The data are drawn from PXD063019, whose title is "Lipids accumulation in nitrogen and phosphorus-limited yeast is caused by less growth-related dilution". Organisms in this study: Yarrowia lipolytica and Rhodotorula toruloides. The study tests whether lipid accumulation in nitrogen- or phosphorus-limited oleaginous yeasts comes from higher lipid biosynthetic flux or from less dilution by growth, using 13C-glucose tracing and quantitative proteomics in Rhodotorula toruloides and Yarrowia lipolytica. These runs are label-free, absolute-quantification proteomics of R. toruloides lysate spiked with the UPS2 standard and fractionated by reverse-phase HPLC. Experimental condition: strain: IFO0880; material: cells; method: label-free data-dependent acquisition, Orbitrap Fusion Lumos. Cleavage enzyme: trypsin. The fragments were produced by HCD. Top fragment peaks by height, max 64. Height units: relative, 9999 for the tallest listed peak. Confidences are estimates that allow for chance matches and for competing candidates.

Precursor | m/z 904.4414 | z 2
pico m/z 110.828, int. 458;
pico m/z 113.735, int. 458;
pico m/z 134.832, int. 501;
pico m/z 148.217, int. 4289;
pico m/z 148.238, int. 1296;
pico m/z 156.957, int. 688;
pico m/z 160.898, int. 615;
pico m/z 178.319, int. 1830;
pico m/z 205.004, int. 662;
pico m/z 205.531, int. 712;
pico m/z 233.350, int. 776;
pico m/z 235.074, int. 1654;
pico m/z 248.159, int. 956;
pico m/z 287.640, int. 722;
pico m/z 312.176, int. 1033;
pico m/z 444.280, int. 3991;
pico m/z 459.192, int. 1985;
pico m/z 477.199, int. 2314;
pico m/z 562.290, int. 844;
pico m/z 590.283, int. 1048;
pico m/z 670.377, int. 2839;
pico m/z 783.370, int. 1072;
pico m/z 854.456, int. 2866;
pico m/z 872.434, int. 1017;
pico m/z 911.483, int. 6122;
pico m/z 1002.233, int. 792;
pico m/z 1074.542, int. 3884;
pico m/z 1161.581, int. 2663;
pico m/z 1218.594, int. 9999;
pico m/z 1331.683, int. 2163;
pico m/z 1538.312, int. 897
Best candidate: LESM(ox)IGSYGPSPEPVTK, firm, 99%
Molecular formula: C79H126N18O28S
Calculated monoisotopic mass: 1806.8710 Da
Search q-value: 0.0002
Measured neutral mass: 1806.868 Da
Order not shown by the fragments: L1-E2, S3-M4, P10-S11, P12-E13, P14-V15, T16-K17
Explained peaks: internal SM(ox) = 235.074, y2 = 248.159, y4 = 444.280, b4-H2O = 459.192, b4 = 477.199, a5 = 562.290, b5 = 590.283, y6 = 670.377, y15(2+) = 783.370, y8 = 854.456, precursor-CH4SO(2+) = 872.434, y9 = 911.483, y10 = 1074.542, y11 = 1161.581, y12 = 1218.594, y13 = 1331.683